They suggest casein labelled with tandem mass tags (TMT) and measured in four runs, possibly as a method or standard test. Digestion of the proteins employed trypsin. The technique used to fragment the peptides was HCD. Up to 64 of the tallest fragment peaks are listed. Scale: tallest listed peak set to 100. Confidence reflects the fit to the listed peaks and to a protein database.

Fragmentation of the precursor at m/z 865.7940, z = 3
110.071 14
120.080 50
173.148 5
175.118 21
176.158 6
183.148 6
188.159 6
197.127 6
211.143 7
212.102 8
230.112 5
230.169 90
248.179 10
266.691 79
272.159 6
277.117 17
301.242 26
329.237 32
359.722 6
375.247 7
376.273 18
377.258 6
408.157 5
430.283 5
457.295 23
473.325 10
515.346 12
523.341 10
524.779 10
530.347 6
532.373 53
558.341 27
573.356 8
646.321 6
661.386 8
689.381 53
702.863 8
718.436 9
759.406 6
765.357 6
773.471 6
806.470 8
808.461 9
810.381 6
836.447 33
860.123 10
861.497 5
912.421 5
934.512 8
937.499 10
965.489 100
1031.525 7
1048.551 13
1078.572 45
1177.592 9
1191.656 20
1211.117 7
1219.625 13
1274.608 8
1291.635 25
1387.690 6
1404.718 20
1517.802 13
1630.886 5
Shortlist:
1) (+229.16)-VQTMFEILLNENSEADK(+229.16)R [very high]
Modified residues: a TMT 6/10/11-plex tag on the N-terminus and a TMT 6/10/11-plex tag on K17 | Precursor error: -6.9 ppm | Intensity explained: 82%
Identified fragments: 965.489 [b(6)], 230.169 [tag ion], 266.691 [y(2) 2+], 689.381 [b(4)], 532.373 [y(2)], 120.080 [Imm-F], 1078.572 [b(7)], 836.447 [b(5)], 329.237 [b(1)], 558.341 [b(3)], 301.242 [a(1)], 1291.635 [y(9)], 457.295 [b(2)], 175.118 [y(1)], 1404.718 [y(10)], 1191.656 [b(8)], 277.117 [int. FE], 1517.802 [y(11)], 1048.551 [y(7)], 515.346 [y(2)-NH3], 937.499 [a(6)], 524.779 [y(7) 2+], 860.123 [p-NH3 3+], 718.436 [y(4)], 1177.592 [y(8)], 934.512 [y(6)], 1274.608 [y(9)-NH3], 212.102 [int. QT-H2O], 661.386 [a(4)], 702.863 [y(10) 2+], 1031.525 [y(7)-NH3], 646.321 [y(9) 2+], 1387.690 [y(10)-NH3], 530.347 [a(3)], 359.722 [y(4) 2+], 759.406 [y(11) 2+], 230.112 [int. QT], 1630.886 [y(12)], 408.157 [int. MFE]